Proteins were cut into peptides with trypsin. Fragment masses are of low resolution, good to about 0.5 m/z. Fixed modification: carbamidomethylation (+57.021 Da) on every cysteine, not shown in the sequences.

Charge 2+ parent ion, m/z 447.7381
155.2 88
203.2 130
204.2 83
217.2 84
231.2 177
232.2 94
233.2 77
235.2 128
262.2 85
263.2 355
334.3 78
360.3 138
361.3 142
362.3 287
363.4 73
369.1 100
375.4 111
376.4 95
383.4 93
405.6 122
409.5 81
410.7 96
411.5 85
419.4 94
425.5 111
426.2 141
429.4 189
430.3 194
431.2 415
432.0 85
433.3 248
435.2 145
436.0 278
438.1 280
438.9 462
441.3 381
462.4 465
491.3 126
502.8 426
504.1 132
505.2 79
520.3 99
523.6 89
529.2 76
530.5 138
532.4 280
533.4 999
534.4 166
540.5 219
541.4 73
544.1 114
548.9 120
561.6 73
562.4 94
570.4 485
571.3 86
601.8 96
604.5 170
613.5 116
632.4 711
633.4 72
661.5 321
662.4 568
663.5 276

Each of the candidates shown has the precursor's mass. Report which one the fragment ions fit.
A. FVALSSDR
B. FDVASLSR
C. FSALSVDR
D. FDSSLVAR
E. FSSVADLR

Option: B; peptide: FDVASLSR. Matched fragment ions of the b and y series: 2 for A, 10 for B, 2 for C, 2 for D and 1 for E.

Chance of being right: 99%
Labelled peaks:
262.2: y2
375.4: y3
462.4: y4
533.4: y5
632.4: y6
263.2: b2
362.3: b3
433.3: b4
520.3: b5
633.4: b6
235.2: a2
334.3: a3
438.9: parent-H2O++
363.4: b3 isotope
534.4: y5 isotope